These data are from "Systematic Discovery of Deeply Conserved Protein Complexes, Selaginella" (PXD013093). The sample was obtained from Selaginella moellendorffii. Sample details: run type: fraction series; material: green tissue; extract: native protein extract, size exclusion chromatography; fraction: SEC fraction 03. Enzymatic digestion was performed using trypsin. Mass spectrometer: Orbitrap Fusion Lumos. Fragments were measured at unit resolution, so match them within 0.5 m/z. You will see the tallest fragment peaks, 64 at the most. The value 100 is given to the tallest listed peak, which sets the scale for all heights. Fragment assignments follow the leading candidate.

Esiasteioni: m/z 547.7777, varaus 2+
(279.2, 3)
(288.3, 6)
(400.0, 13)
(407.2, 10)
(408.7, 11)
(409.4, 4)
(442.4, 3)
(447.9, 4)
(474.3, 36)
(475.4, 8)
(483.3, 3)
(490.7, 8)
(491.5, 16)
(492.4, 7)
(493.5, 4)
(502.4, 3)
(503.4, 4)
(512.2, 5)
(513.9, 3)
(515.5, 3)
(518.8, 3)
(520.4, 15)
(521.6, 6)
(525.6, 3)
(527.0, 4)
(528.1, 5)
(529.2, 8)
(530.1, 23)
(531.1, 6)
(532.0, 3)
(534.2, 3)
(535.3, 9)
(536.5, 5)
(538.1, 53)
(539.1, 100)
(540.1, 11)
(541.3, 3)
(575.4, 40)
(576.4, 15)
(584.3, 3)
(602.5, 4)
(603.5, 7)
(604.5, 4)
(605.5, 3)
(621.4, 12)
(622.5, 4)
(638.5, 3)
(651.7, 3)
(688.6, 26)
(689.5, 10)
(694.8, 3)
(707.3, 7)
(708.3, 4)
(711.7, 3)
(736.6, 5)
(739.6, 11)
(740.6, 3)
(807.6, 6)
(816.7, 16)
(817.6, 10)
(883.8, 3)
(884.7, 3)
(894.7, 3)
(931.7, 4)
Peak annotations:
279.2	b2
288.3	y2
400.0	y7-H2O^2
407.2	b3
408.7	y7^2
474.3	y4
475.4	y4 iso1
502.4	b4-H2O
503.4	b4-NH3
520.4	b4
521.6	b4 iso1
539.1	precursor-H2O^2
575.4	y5
576.4	y5 iso1
621.4	b5
622.5	b5 iso1
688.6	y6
689.5	y6 iso1
807.6	b7
816.7	y7
817.6	y7 iso1
Call: YDQLTGELR [almost certain, 99%]
Molecular formula: C47H75N13O17
Monoisotopic mass: 1093.5404 Da
Organism: Selaginella moellendorffii
Observed mass: 1093.541 Da